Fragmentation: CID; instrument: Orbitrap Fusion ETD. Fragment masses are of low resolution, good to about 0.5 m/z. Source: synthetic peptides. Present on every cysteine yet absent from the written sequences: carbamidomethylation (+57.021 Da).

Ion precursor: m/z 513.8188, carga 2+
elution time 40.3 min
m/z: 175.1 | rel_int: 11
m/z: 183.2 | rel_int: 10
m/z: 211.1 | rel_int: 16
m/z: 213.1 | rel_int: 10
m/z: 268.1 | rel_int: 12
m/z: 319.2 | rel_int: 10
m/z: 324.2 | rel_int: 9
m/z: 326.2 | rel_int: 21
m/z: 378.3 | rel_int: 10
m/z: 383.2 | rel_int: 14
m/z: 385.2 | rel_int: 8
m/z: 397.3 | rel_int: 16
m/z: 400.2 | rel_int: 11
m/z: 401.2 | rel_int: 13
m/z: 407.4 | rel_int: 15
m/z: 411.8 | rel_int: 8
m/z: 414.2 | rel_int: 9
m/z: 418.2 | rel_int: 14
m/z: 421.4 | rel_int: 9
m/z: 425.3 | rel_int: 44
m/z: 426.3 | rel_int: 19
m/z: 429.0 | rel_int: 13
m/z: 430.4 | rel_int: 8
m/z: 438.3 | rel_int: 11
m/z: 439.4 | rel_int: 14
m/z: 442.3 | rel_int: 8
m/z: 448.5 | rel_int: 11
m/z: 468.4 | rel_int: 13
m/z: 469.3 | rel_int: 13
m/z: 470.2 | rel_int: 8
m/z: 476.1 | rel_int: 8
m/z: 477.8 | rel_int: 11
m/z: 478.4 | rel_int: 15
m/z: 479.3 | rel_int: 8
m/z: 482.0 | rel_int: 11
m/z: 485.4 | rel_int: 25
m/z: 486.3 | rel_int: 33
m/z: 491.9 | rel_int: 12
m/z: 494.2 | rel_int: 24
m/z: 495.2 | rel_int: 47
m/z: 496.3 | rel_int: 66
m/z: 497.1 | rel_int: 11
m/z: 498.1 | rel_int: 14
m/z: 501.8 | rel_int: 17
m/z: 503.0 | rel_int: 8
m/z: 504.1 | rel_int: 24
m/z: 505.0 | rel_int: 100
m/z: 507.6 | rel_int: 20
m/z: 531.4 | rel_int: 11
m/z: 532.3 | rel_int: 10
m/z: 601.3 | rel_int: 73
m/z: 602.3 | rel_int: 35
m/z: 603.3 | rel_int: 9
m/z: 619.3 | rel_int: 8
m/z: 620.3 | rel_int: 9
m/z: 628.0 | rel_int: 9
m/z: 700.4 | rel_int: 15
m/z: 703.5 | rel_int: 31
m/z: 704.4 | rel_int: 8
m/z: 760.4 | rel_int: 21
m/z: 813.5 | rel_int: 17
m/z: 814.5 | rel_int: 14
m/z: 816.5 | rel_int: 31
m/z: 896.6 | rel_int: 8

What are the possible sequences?
PLITALVGSR (prob. 99%)

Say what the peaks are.
175.1 = y1, 183.2 = a2, 211.1 = b2, 319.2 = y3, 324.2 = b3, 397.3 = a4, 401.2 = y4-NH3, 418.2 = y4, 425.3 = b4, 496.3 = b5, 497.1 = b5 13C, 505.0 = precursor-H2O++, 531.4 = y5, 602.3 = y6, 603.3 = y6 13C, 703.5 = y7, 704.4 = y7 13C, 816.5 = y8

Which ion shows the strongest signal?
That's precursor-H2O++ at m/z 505.0, in other words the whole peptide after loss of water.